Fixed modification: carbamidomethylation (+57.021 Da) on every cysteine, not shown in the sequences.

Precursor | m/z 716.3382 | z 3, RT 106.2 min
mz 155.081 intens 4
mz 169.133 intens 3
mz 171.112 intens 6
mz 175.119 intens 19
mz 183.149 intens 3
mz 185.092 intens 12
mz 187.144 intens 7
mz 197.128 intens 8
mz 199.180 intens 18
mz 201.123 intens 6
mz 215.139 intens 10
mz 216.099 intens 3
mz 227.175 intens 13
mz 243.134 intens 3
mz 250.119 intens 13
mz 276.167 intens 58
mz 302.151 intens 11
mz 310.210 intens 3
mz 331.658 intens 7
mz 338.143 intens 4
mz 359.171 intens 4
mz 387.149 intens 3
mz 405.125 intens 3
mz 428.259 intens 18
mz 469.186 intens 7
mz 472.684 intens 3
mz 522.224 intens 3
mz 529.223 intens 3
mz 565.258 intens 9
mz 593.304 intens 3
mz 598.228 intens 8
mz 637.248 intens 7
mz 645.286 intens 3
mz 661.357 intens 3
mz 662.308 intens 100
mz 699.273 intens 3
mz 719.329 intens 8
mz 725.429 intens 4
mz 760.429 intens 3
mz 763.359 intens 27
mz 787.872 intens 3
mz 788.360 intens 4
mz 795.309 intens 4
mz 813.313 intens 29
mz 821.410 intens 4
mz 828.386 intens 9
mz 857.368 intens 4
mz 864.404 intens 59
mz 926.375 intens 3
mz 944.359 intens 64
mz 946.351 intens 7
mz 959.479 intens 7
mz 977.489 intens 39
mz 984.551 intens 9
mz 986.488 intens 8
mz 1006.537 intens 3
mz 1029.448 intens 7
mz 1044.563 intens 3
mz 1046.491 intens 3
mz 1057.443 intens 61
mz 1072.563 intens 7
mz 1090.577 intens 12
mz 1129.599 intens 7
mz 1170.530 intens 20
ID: AEHMETNMLILTTPSSDTR (probable)
PTMs: none
Mass error: -5.0 ppm
Matched intensity: 78%
Bonds covered: 14 of 18
Order not fixed by the main ion series: A1-H3, S15-D17
Matched peaks: [(175.119, "y1"), (276.167, "y2"), (565.258, "y5"), (662.308, "y6"), (331.658, "y6++"), (763.359, "y7"), (864.404, "y8"), (977.489, "y9"), (1090.577, "y10"), (338.143, "b3"), (469.186, "b4"), (598.228, "b5"), (699.273, "b6"), (813.313, "b7"), (944.359, "b8"), (472.684, "b8++"), (1057.443, "b9"), (529.223, "b9++"), (1170.530, "b10"), (645.286, "y6-NH3"), (959.479, "y9-H2O"), (1072.563, "y10-H2O"), (795.309, "b7-H2O"), (1029.448, "a9"), (185.092, "int PS"), (187.144, "int LT-CO"), (197.128, "int LT-H2O"), (199.180, "int LI-CO"), (215.139, "int LT"), (216.099, "int TN"), (227.175, "int LI"), (387.149, "int PSSD")]

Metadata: The sample was taken from Mus musculus. Experimental condition: material: whole brain lysate immunoprecipitate; treatment: anti-Gαo IP, GDP; dose: 100 µM nucleotide; extract: gel plug in-gel tryptic digest. enzyme=trypsin. Instrument | Q Exactive Plus.